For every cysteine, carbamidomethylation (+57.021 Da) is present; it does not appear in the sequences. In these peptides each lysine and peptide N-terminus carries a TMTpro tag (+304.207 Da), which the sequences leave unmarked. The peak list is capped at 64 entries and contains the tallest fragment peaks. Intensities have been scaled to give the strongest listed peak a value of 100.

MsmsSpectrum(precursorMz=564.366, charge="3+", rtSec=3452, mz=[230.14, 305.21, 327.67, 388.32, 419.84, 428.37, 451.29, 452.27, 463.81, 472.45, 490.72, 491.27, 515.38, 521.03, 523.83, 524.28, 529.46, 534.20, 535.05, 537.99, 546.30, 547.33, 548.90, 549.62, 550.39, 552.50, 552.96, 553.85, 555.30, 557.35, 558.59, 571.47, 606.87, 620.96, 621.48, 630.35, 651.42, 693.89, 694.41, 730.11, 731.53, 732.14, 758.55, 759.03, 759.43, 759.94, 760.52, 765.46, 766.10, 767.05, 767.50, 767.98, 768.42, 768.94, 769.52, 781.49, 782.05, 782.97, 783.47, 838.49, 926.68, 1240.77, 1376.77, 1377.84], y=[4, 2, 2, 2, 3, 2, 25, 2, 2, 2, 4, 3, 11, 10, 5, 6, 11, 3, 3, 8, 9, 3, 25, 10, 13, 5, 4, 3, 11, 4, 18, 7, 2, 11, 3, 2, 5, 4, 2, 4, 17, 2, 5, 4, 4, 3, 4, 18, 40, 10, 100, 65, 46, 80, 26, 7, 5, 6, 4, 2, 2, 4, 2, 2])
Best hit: LRPLAANTVK (confidence 99%)
Modifications: only the fixed ones; Bonds covered: 5 of 9; Order taken from the database: L1-A5
Fragment annotation: 428.37 is b5 2+ | 451.29 is y1 | 452.27 is y1 13C | 463.81 is b6 2+ | 521.03 is b7 2+ | 546.30 is a2 | 550.39 is y2 | 557.35 is b2-NH3 | 558.59 is parent-H2O 3+ | 571.47 is b8 2+ | 620.96 is b9 2+ | 651.42 is y3 | 765.46 is y4 | 767.50 is b4-NH3 | 926.68 is b6 | 1240.77 is b9

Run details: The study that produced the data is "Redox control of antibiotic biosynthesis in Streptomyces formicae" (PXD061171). Material from Streptomyces formicae was analysed. Recorded for this sample: material: whole-cell biomass; medium: SFM agar; time: 5 days growth. Protease: trypsin. Instrument: Orbitrap Eclipse, CID. The fragment scans are low resolution (about ±0.5 m/z).